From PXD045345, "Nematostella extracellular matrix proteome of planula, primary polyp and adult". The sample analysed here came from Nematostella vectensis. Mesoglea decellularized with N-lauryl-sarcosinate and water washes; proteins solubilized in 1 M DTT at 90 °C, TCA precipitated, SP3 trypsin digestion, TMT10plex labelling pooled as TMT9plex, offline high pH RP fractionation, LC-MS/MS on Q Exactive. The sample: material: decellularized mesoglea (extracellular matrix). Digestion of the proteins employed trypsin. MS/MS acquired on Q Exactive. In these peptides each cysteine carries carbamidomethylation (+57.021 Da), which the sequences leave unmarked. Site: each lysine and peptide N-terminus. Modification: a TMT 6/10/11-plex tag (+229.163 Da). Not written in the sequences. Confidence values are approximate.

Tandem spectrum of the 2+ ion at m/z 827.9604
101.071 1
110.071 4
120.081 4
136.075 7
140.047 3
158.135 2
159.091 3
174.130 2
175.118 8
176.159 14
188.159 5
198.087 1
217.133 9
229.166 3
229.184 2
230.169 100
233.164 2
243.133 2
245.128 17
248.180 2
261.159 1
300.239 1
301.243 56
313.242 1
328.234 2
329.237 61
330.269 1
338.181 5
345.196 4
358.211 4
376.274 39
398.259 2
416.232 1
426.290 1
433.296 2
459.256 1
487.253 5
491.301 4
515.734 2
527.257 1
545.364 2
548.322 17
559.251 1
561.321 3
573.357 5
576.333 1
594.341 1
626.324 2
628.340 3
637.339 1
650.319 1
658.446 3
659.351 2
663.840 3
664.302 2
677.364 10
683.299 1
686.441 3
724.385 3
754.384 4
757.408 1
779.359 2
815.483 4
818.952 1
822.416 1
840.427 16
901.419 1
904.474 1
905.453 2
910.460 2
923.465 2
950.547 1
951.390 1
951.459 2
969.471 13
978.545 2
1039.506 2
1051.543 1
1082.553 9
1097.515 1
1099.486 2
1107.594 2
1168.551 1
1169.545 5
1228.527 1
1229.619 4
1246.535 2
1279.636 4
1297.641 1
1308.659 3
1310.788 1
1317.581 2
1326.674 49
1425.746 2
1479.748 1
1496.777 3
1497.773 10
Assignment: VPFIEYQ(deam)GDK
Match probability: 0.99
Monoisotopic mass: 1653.9020 Da | Share of listed intensity explained: 77% | Protein match: Failed axon connections homolog (NEMVEDRAFT_v1g98829, A7RZI7) | Protein's organism: Nematostella vectensis | Measured neutral mass: 1653.906 Da
Fragment ions:
120.08	immonium F
136.08	immonium Y
217.13	internal-PF-CO
230.17	intact tag
233.16	internal-FI-CO
243.13	internal-IE
245.13	internal-PF
261.16	internal-FI
301.24	a1
329.24	b1
358.21	internal-PFI
376.27	y1
426.29	b2
487.25	internal-PFIE
491.30	y2
545.36	a3
548.32	y3
573.36	b3
650.32	internal-PFIEY
658.45	a4
659.35	y4-H2O
663.84	y9 2+
677.36	y4
686.44	b4
779.36	internal-PFIEYQ(deam)
815.48	b5
818.95	p-H2O 2+
822.42	y5-H2O
840.43	y5
950.55	a6
951.46	y6-H2O
969.47	y6
978.55	b6
1082.55	y7
1107.59	b7
1229.62	y8
1279.64	b9
1308.66	y9-H2O
1326.67	y9